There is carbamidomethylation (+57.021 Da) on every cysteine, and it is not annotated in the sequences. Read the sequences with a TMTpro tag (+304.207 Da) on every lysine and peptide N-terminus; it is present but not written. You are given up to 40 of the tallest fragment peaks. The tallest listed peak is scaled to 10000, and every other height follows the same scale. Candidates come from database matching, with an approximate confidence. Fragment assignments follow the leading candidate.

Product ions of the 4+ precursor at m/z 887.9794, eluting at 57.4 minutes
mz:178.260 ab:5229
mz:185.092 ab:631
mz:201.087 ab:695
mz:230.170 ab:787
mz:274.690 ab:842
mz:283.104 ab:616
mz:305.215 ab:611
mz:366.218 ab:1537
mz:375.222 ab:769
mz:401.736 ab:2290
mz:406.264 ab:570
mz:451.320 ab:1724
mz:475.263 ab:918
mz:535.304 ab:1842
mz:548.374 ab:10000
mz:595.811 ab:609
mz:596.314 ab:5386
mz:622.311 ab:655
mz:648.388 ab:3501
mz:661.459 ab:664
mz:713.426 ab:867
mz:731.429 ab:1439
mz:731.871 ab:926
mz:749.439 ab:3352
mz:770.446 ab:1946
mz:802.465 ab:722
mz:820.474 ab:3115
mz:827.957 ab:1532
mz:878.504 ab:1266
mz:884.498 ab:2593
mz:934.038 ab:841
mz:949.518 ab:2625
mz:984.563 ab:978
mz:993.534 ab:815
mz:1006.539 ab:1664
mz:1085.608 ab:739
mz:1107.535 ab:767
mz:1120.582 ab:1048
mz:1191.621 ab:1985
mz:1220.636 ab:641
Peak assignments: {"451.320": "y1", "548.374": "y2", "274.690": "y2 2+", "661.459": "y3", "878.504": "y5", "993.534": "y6", "713.426": "y7 2+", "770.446": "y8 2+", "827.957": "y9 2+", "884.498": "y10 2+", "934.038": "y11 2+", "984.563": "y12 2+", "1085.608": "y14 2+", "406.264": "b1", "535.304": "b2", "648.388": "b3", "749.439": "b4", "820.474": "b5", "949.518": "b6", "1006.539": "b7", "1120.582": "b8", "1191.621": "b9", "731.429": "b4-H2O", "802.465": "b5-H2O", "201.087": "int AE", "305.215": "whole tag"}
Suggested sequence: TEITAEGNASTTTTVIDNKN(deam)GCIPK (prob. 99%)
Modifications: deamidation on N20
Chemical formula: C132[13C]21H257N33[15N]6O53S
Precursor mass error: +0.7 ppm
Matched intensity: 69%
Bond coverage: 21 of 24
Protein: Triadin (Trdn, E9Q9K5)
Location: 2-26
Residues whose order the peaks leave open: S10-T11, G21-C22

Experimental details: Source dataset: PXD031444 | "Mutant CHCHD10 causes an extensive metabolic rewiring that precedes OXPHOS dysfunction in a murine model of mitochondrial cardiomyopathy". The sample was obtained from Mus musculus. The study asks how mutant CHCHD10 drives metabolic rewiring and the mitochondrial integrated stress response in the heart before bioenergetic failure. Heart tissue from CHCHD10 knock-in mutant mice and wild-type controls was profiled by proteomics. The sample: material: heart. Protease used: trypsin. Fragmentation: HCD; instrument: Orbitrap Fusion Lumos.